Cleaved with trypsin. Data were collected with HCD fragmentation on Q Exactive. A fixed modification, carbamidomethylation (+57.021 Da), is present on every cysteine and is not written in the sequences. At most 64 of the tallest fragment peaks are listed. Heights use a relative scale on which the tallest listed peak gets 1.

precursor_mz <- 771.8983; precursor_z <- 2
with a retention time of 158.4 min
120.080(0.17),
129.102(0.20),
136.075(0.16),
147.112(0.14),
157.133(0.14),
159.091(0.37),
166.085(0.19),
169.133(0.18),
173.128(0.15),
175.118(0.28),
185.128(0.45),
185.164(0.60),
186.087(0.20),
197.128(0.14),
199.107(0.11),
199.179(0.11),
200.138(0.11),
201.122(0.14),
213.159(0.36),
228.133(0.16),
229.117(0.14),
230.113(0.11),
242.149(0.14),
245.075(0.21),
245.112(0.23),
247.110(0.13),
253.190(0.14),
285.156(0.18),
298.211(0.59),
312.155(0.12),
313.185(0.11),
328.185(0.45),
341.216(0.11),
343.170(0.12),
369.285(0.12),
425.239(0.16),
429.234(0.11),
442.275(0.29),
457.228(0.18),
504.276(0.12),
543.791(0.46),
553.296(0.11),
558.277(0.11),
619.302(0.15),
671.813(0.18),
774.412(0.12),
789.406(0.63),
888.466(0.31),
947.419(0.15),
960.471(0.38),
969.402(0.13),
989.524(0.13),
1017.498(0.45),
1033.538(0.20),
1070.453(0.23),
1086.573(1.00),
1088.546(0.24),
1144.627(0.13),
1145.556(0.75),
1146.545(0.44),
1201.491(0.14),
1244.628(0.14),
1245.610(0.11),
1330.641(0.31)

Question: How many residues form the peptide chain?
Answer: It contains 14 residues.

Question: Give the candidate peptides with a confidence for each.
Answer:
#1 VLDEPTVGLDIESR | 0.99

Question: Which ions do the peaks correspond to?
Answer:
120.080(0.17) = n/a,
129.102(0.20) = n/a,
136.075(0.16) = n/a,
147.112(0.14) = n/a,
157.133(0.14) = n/a,
159.091(0.37) = n/a,
166.085(0.19) = n/a,
169.133(0.18) = n/a,
173.128(0.15) = n/a,
175.118(0.28) = y1,
185.128(0.45) = n/a,
185.164(0.60) = a2,
186.087(0.20) = n/a,
197.128(0.14) = n/a,
199.107(0.11) = n/a,
199.179(0.11) = n/a,
200.138(0.11) = n/a,
201.122(0.14) = n/a,
213.159(0.36) = b2,
228.133(0.16) = n/a,
229.117(0.14) = n/a,
230.113(0.11) = n/a,
242.149(0.14) = n/a,
245.075(0.21) = n/a,
245.112(0.23) = n/a,
247.110(0.13) = n/a,
253.190(0.14) = n/a,
285.156(0.18) = n/a,
298.211(0.59) = n/a,
312.155(0.12) = n/a,
313.185(0.11) = n/a,
328.185(0.45) = b3,
341.216(0.11) = n/a,
343.170(0.12) = n/a,
369.285(0.12) = n/a,
425.239(0.16) = n/a,
429.234(0.11) = a4,
442.275(0.29) = n/a,
457.228(0.18) = b4,
504.276(0.12) = y4,
543.791(0.46) = y10++,
553.296(0.11) = n/a,
558.277(0.11) = n/a,
619.302(0.15) = y5,
671.813(0.18) = n/a,
774.412(0.12) = n/a,
789.406(0.63) = y7,
888.466(0.31) = n/a,
947.419(0.15) = n/a,
960.471(0.38) = n/a,
969.402(0.13) = n/a,
989.524(0.13) = y9,
1017.498(0.45) = n/a,
1033.538(0.20) = n/a,
1070.453(0.23) = n/a,
1086.573(1.00) = y10,
1088.546(0.24) = n/a,
1144.627(0.13) = n/a,
1145.556(0.75) = n/a,
1146.545(0.44) = n/a,
1201.491(0.14) = n/a,
1244.628(0.14) = n/a,
1245.610(0.11) = n/a,
1330.641(0.31) = y12

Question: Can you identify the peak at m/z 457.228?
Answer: The peak at m/z 457.228 belongs to b4, i.e. the first 4 residues (VLDE), charge 1+.